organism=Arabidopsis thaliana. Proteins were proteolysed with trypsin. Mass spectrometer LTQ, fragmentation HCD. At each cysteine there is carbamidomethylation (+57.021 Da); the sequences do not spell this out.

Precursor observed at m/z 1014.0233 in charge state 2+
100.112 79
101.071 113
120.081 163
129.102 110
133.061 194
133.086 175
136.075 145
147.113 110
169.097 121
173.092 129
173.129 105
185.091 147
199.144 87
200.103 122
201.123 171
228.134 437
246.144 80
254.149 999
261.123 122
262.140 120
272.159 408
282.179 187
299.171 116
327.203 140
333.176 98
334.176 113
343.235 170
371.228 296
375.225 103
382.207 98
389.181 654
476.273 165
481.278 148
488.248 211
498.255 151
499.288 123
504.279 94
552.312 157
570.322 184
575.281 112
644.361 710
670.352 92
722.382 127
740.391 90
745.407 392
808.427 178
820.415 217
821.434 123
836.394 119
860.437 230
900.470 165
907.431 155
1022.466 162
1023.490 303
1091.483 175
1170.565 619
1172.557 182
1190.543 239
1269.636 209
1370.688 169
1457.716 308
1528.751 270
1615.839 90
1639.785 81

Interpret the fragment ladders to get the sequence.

The precursor's neutral mass is 2026.032 Da, given m/z 1014.0233 and charge 2+.

y series, C-terminal end first, starting from the mass of water plus a proton (19.018):
y1 147.113: +128.095 = K
y2 262.140: +115.027 = D
y3 375.225: +113.085 = L/I
y4 476.273: +101.048 = T
y6 644.361: +168.088 = a gap, perhaps A + P
y7 745.407: +101.046 = T
y8 860.437: +115.030 = D
y9 1023.490: +163.053 = Y
y10 1170.565: +147.075 = F
y11 1269.636: +99.071 = V
y12 1370.688: +101.052 = T
y13 1457.716: +87.028 = S
y14 1528.751: +71.035 = A
From the final y ion to the whole peptide (MH+): 498.29 = an unresolved gap

For the b series, read from the N-terminus and start from a proton (1.007):
b2 173.092: +172.085 = a gap, perhaps A + T
b3 272.159: +99.067 = V
b4 371.228: +99.069 = V
b5 499.288: +128.060 = Q
b6 570.322: +71.034 = A

So far the sequence reads {172.085}VVQASTVFYDT{168.088}TLDK, with masses in place of the unread parts. L = Leu or Ile.

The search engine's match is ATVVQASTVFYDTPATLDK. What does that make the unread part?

172.085 Da is AT, whose residues add up to 172.085.
168.088 Da is PA, whose residues add up to 168.090.
The peptide's calculated mass is 2026.026 Da.

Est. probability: 99%
Matched peaks:
* 254.149 = b3-H2O
* 644.361 = y6
* 1170.565 = y10
* 228.134 = int(VQ)
* 272.159 = b3
* 745.407 = y7
* 1457.716 = y13
* 1023.490 = y9
* 371.228 = b4
* 1528.751 = y14
* 860.437 = y8
* 1269.636 = y11
* 570.322 = b6
* 201.123 = int(TV)
* 343.235 = a4
* 1370.688 = y12
* 476.273 = y4
* 120.081 = immonium F
* 552.312 = b6-H2O
* 498.255 = int(PATLD)
* 481.278 = b5-H2O
* 136.075 = immonium Y
* 327.203 = int(VVQ)
* 173.092 = b2
* 499.288 = b5
* 200.103 = int(QA)
* 169.097 = int(PA)
* 262.140 = y2
* 299.171 = int(VQA)
* 101.071 = immonium Q
* 129.102 = y1-H2O
* 147.113 = y1
* 173.129 = int(TV-CO)
* 375.225 = y3
* 740.391 = b8-H2O
* 199.144 = int(VV)
* 1639.785 = y15-NH3